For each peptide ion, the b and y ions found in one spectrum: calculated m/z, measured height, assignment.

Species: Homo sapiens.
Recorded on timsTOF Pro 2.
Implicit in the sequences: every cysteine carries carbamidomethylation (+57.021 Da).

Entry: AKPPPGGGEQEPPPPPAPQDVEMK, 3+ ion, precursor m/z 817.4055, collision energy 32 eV
394.245 18 b4
460.235 36 b10++
491.298 8 b5
506.264 21 y4
524.757 25 b11++
556.276 35 y10++
573.283 35 b12++
604.803 22 y11++
621.809 13 b13++
653.329 35 y12++
662.362 4 b8
670.336 30 b14++
701.855 100 y13++
718.862 20 b15++
766.377 16 y14++
791.405 13 b9
802.907 34 b17++
830.406 9 y15++
846.403 17 y7
919.463 4 b10
923.438 20 y17++
1014.492 17 y9
1048.506 21 b11
1087.032 20 b22++
1111.545 10 y10
1126.039 17 y22++
1145.559 14 b12
1208.598 8 y11
1242.611 10 b13
1305.651 8 y12
1402.703 4 y13

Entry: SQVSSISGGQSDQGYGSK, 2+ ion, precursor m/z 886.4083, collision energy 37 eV
216.098 18 b2
291.166 51 y3
402.198 13 b4
454.230 44 y4
511.251 54 y5
602.314 100 b6
639.310 47 y6
689.346 59 b7
754.337 47 y7
803.389 62 b9
841.369 63 y8
969.427 51 y9
1083.470 63 y11
1170.502 17 y12
1261.566 14 b13
1318.587 13 b14
1370.618 58 y14
1457.650 35 y15

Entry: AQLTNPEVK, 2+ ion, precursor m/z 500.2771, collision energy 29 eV
200.103 14 b2
246.181 12 y2
313.187 13 b3
375.224 7 y3
414.235 4 b4
472.277 30 y4
528.278 5 b5
586.320 20 y5
687.367 31 y6
754.373 6 b7
800.451 100 y7
853.441 6 b8
928.510 10 y8

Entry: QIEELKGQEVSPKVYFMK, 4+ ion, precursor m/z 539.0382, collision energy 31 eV
278.153 50 y2
371.193 34 b3
425.222 100 y3
456.754 19 y7++
500.235 9 b4
500.270 65 y8++
549.804 67 y9++
588.285 76 y4
614.326 65 y10++
621.322 63 b11++
669.849 52 b12++
687.353 45 y5
706.866 92 y12++
770.913 35 y13++
798.436 47 b7
815.448 60 y6
827.455 43 y14++
891.977 18 y15++
912.501 57 y7
999.533 48 y8
1098.602 18 y9
1227.644 54 y10

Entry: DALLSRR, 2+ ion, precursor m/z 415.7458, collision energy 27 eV
300.155 43 b3
331.220 52 y2
413.239 45 b4
418.252 68 y3
531.336 100 y4
644.420 79 y5
656.373 34 b6
715.457 17 y6

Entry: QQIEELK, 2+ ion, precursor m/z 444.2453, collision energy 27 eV
260.197 25 y2
370.208 21 b3
389.239 21 y3
499.251 9 b4
518.282 5 y4
628.294 100 b5
631.366 65 y5
741.378 61 b6
759.425 62 y6

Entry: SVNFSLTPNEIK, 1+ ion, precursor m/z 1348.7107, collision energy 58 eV
301.151 37 b3
448.219 38 b4
535.251 32 b5
600.335 100 y5
648.335 42 b6
701.383 19 y6
749.383 28 b7
814.467 35 y7
846.436 15 b8
901.499 30 y8
960.479 9 b9
1048.567 22 y9
1089.521 42 b10
1162.610 14 y10
1202.605 30 b11